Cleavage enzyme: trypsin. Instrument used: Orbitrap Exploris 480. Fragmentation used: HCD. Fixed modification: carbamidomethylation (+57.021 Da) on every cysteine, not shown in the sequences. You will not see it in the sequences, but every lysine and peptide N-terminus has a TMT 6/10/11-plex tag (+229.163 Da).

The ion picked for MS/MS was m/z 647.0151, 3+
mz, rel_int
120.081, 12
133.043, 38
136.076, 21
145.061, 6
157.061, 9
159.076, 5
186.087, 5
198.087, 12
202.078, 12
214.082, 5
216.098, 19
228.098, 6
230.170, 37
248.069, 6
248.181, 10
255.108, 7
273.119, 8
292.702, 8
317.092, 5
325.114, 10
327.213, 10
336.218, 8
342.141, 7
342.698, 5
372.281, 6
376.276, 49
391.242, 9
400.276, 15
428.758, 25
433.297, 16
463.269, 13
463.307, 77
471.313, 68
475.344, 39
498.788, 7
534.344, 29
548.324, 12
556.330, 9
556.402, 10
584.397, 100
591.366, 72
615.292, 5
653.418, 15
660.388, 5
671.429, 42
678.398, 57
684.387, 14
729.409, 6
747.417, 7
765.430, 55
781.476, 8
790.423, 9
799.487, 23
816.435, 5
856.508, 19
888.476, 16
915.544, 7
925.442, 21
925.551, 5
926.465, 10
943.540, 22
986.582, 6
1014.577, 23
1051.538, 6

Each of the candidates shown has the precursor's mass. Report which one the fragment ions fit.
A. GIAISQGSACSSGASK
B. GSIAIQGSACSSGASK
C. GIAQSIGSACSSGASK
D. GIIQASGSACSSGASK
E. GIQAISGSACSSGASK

A, that is, GIAISQGSACSSGASK. A count of matched b and y ions gives 14 for A, 11 for B, 12 for C, 11 for D and 11 for E.

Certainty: 0.99
Fragment assignments: 376.276 y1 | 463.307 y2 | 534.344 y3 | 591.366 y4 | 678.398 y5 | 765.430 y6 | 400.276 b2 | 471.313 b3 | 584.397 b4 | 671.429 b5 | 799.487 b6 | 856.508 b7 | 943.540 b8 | 1014.577 b9 | 660.388 y5-H2O | 747.417 y6-H2O | 653.418 b5-H2O | 781.476 b6-H2O | 372.281 a2 | 556.402 a4 | 915.544 a8 | 986.582 a9 | 145.061 GS internal | 159.076 SA internal | 186.087 QG internal | 198.087 SQ-H2O internal | 216.098 SQ internal | 248.069 CS internal | 255.108 SQG-H2O internal | 273.119 SQG internal | 133.043 imm(C(cam)) | 230.170 whole tag